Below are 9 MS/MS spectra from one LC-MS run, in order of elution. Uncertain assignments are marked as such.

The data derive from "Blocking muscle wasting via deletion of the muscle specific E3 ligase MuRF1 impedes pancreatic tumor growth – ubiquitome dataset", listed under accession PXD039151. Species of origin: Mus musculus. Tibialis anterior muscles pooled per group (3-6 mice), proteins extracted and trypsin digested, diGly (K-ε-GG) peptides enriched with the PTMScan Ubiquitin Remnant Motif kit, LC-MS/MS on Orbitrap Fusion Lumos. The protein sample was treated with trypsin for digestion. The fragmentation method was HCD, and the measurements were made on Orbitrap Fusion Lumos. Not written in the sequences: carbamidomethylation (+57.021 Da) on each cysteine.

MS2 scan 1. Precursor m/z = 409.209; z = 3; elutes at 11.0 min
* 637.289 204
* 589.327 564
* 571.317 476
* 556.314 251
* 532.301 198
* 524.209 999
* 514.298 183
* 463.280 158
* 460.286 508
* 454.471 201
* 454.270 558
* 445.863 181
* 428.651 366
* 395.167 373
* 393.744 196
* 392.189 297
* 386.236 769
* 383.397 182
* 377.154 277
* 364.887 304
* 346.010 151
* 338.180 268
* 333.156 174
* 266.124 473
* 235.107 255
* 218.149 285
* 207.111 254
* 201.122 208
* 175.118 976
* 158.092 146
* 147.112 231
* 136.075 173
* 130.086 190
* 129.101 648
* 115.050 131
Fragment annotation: y1 (147.112), y2 (218.149), y3 (460.286), y4 (589.327), b2 (266.124), b3 (395.167), b4 (524.209), b5 (637.289), y1-18 (129.101), y1-17 (130.086), y2-17 (201.122), y4-18 (571.317), b3-18 (377.154)
Likeliest peptide: HQEELEK(gg)AK (98%)
Chemical formula: C51H84N16O19 | From protein: Sodium channel protein type 4 subunit alpha (Scn4a, Q9ER60) | Organism: Mus musculus | Observed mass: 1224.605 Da | Residues the ladder does not order: H1-Q2

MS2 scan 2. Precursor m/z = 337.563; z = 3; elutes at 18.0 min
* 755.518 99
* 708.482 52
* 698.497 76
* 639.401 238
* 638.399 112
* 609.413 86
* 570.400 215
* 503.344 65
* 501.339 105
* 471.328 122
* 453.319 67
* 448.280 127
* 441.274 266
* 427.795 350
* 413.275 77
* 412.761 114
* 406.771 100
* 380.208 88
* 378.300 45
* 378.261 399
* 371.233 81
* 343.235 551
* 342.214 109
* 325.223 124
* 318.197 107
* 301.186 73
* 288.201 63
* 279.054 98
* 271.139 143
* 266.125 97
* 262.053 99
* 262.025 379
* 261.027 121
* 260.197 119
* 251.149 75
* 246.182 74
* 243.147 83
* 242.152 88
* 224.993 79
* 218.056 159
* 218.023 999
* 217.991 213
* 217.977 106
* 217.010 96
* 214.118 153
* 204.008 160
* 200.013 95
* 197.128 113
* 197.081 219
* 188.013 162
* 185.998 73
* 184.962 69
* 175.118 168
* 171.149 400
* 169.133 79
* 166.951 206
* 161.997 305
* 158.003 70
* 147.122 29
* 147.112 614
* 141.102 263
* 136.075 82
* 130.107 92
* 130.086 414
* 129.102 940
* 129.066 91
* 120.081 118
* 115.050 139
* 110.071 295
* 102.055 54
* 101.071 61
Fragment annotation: y1 (147.112), y2 (246.182), y3 (343.235), y4 (471.328), y5 (570.400), y6^2 (406.771), y1-18 (129.102), y1-17 (130.086), y3-18 (325.223), y4-18 (453.319), a2 (171.149)
Likeliest peptide: VVK(gg)VKPVK (98%)
Chemical formula: C47H87N13O11 | Observed mass: 1009.667 Da | Residues the ladder does not order: none

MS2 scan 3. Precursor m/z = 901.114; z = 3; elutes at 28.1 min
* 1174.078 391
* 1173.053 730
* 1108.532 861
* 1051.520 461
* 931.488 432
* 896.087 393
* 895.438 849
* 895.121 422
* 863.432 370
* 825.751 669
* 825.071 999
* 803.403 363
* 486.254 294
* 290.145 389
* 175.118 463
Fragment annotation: nothing assigned
Likeliest peptide: no reliable match
Observed mass: 2700.320 Da

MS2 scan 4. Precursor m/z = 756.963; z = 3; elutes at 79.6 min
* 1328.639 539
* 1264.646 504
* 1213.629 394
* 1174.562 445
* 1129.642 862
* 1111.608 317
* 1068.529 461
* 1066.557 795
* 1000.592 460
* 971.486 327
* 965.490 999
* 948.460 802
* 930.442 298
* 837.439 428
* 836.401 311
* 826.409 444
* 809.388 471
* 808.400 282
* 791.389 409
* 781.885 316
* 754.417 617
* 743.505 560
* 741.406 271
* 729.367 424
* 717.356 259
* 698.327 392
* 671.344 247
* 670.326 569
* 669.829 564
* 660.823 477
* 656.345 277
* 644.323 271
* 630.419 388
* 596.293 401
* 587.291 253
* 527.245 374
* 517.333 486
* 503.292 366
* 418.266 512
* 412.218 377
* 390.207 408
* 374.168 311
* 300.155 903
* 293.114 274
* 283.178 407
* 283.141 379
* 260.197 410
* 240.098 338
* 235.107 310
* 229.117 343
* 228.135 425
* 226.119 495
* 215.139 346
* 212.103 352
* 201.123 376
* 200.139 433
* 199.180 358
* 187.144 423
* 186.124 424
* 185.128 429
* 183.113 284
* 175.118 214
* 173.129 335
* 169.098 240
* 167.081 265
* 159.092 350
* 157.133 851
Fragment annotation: nothing assigned
Likeliest peptide: no peptide assigned
Observed mass: 2267.867 Da
Several fragments fit a peptide of similar m/z: QFAPIHAEAPEFIEMSVEQEILVTGIK/4 at m/z 757.39, with y2 (260.197), y4 (418.266), y5 (517.333), y6 (630.419), y7 (743.505), b9 (965.490), y10 (1129.642)

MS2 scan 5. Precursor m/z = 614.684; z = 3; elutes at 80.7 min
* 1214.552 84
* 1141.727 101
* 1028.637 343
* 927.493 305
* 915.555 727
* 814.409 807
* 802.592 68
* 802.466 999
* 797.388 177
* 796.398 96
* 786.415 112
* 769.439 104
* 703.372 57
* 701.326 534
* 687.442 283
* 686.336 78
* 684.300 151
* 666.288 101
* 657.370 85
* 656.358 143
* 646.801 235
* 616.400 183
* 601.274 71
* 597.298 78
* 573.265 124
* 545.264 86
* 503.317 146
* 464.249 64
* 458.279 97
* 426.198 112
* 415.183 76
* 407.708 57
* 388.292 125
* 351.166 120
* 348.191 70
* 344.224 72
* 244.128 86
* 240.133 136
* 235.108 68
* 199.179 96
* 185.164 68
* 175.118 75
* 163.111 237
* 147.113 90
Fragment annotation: nothing assigned
Likeliest peptide: no peptide assigned
Observed mass: 1841.030 Da

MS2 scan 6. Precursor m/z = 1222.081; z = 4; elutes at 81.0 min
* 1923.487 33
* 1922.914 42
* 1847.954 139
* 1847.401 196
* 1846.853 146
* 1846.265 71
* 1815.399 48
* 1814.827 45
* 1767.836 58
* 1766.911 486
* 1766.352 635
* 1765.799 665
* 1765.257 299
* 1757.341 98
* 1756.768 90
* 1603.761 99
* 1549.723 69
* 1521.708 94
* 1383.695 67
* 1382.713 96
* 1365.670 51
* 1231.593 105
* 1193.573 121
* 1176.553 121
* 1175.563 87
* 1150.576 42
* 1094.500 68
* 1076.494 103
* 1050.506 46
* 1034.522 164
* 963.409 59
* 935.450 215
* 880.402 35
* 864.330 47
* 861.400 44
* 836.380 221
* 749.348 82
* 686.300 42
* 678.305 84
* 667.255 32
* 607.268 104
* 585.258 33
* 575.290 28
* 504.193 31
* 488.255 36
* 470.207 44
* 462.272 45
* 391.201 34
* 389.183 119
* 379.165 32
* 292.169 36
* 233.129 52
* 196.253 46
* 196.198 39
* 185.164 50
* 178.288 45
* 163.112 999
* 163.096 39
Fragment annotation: nothing assigned
Likeliest peptide: no confident match
Observed mass: 4884.295 Da

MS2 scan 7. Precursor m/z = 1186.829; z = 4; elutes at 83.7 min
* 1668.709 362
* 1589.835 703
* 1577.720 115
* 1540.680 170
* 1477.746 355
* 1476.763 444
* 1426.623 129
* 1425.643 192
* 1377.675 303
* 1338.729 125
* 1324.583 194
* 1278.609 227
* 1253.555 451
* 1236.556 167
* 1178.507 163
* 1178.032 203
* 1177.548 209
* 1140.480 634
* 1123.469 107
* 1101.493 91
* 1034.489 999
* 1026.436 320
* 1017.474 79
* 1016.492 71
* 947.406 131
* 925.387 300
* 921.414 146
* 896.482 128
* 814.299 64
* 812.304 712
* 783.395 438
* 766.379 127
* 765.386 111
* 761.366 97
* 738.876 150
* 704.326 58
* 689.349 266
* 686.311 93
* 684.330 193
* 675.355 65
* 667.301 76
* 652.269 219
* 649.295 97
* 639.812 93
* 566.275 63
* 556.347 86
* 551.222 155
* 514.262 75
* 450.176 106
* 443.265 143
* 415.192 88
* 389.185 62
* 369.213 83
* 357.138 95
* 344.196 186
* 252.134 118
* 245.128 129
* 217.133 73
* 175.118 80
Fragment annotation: nothing assigned
Likeliest peptide: unknown
Observed mass: 4743.287 Da

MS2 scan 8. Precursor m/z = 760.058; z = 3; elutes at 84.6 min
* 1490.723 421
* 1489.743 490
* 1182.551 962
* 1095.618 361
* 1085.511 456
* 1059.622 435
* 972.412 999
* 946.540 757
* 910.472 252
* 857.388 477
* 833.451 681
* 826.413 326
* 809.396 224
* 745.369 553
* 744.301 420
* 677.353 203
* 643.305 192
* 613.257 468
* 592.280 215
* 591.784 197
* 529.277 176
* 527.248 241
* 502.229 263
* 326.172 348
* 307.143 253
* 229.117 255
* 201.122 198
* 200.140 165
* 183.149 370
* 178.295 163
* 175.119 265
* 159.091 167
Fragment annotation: nothing assigned
Likeliest peptide: not identified
Observed mass: 2277.152 Da

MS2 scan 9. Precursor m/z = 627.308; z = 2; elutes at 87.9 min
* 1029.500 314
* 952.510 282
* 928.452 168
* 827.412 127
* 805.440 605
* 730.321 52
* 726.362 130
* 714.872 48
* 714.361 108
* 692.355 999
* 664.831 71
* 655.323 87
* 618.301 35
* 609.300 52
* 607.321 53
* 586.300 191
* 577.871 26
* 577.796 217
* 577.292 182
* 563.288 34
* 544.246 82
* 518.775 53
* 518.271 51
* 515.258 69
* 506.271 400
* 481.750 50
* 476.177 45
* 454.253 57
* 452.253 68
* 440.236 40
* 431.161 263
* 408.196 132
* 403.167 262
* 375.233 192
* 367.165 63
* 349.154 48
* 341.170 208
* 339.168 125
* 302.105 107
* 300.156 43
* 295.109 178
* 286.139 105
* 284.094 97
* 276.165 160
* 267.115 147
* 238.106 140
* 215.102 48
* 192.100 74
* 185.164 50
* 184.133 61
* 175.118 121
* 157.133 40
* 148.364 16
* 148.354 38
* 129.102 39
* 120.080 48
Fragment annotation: y1 (175.118), y4 (506.271), y5 (692.355), b2 (295.109), b3 (408.196), a2 (267.115), p-18^2 (618.301), immonium F (120.080)
Likeliest peptide: M(ox)FLGPWPFSR (35%)
Observed mass: 1252.601 Da